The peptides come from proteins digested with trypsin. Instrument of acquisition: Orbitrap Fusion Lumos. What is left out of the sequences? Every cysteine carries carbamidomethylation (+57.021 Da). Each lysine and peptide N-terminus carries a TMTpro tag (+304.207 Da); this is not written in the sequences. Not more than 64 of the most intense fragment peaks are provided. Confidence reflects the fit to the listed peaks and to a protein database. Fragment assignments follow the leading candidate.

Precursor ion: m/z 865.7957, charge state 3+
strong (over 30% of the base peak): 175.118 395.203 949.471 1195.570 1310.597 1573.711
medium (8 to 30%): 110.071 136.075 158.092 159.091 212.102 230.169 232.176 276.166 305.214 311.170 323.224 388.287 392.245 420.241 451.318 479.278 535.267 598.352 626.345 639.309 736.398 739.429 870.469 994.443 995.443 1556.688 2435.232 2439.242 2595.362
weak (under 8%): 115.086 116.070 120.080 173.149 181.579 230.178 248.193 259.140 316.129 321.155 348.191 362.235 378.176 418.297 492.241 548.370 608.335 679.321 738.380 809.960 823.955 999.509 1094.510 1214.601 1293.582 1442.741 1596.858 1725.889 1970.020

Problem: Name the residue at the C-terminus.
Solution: R, that is, arginine.

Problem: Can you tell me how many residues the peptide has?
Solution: Peptide length = 17 residues.

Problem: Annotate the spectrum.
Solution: 120.08: immonium F, 158.09: y1-NH3, 175.12: y1, 259.14: y2-NH3, 276.17: y2, 305.21: tag ion, 311.17: PNV internal, 348.19: SFI internal, 392.25: b1, 479.28: b2, 492.24: y4, 598.35: a3, 608.34: b3-H2O, 626.35: b3, 639.31: y5, 738.38: y6, 739.43: b4, 823.96: b9++, 870.47: b5, 949.47: y8, 999.51: b6, 1214.60: b8, 1596.86: y11, 1725.89: y12, 1970.02: y14, 2595.36: precursor

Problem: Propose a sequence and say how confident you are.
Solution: {"SSFIMESQKPNVFSETR": 0.99}
Probable second peptide in the scan: DDGSWEVIEGYR [z=2] - 395.20: y3, 535.27: b2, 679.32: b4, 736.40: y6, 994.44: b6, 1195.57: y10, 1310.60: y11